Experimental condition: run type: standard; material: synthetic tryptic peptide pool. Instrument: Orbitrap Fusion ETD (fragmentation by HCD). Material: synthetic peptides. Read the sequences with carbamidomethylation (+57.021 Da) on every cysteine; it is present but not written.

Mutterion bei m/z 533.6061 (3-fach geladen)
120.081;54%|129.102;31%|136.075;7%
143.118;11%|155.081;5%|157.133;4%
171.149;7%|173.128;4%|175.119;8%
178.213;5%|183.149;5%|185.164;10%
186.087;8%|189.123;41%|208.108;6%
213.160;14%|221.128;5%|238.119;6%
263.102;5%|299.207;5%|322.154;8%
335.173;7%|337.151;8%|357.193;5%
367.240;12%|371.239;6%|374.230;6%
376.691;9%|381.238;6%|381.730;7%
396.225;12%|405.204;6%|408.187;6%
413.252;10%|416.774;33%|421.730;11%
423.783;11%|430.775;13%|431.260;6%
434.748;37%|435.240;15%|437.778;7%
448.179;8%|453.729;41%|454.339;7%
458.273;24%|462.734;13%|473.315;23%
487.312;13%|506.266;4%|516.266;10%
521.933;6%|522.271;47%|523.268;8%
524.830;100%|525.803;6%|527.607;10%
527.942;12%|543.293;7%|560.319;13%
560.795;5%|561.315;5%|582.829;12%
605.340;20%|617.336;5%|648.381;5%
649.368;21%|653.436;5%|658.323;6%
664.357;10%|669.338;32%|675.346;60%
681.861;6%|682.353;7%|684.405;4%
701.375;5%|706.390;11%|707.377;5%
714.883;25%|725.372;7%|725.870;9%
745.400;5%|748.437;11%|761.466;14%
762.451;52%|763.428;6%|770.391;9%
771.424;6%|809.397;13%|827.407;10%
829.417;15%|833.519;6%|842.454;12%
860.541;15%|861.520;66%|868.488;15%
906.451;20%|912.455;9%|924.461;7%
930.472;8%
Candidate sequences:
* KVANFDPGTFSLM[+15.9949]R: 99%
PTMs: oxidation on M13; Bond coverage: 11 of 13; Order not shown by the fragments: K1-A3
Fragment assignments:
ion	m/z
y1	175.119
y2	322.154
y3	435.240
y4	522.271
y5	669.338
y5++	335.173
y6	770.391
y7	827.407
y8	924.461
y8++	462.734
b3	299.207
b4	413.252
b5	560.319
b6	675.346
b8	829.417
b9	930.472
y3-CH4SO	371.239
y4-CH4SO	458.273
y5-CH4SO	605.340
y6-CH4SO	706.390
y6-H2O++	376.691
y7-H2O	809.397
y7-H2O++	405.204
y8-H2O	906.451
y8-H2O++	453.729
b4-NH3	396.225
b5-NH3	543.293
b6-NH3	658.323
b9-H2O	912.455
int ANFD	448.179
immonium F	120.081
y4 M+1	523.268
b5 M+1	561.315